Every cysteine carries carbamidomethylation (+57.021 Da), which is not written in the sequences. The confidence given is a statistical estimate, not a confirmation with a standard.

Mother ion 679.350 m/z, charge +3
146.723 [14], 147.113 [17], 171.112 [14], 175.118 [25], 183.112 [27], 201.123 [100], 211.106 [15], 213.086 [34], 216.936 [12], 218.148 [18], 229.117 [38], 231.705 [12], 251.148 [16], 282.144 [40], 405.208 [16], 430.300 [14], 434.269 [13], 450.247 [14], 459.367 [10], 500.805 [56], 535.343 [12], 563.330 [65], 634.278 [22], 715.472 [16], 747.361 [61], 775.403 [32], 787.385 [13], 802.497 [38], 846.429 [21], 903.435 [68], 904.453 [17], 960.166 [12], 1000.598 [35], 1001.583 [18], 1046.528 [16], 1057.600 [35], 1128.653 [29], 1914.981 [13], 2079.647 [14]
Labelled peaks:
m/z 563.330: b5
m/z 747.361: y6
m/z 775.403: b7
m/z 175.118: y1
m/z 634.278: y5
m/z 846.429: y7
m/z 251.148: b2
m/z 405.208: y3
m/z 450.247: b4
Likeliest peptide: LHQAIPDLSSAGVLNDTER
Confidence: 99%
Modifications: none
Elemental formula: C86H142N26O31
Calculated monoisotopic mass: 2035.0334 Da
Share of listed intensity explained: 26%
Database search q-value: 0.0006
Measured neutral mass: 2035.028 Da
Residues the ladder does not order: L1-H2, Q3-A4, P6-D7, L8-G12, N15-D16, T17-E18
Probable co-eluting peptide: EVAGPTSTLALVAK, 2+, precursor 678.89. Ions: y1 147.113, y2 218.148, b2 229.117, y4 430.300, y7 715.472, y8 802.497, y10 1000.598, y12 1128.653

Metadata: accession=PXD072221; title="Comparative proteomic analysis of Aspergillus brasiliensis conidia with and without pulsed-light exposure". This one is from Aspergillus brasiliensis CBS 101740. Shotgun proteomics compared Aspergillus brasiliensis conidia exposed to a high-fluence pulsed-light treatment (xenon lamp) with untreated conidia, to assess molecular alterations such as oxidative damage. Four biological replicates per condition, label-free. enzyme=trypsin. Spectra were acquired on Q Exactive HF.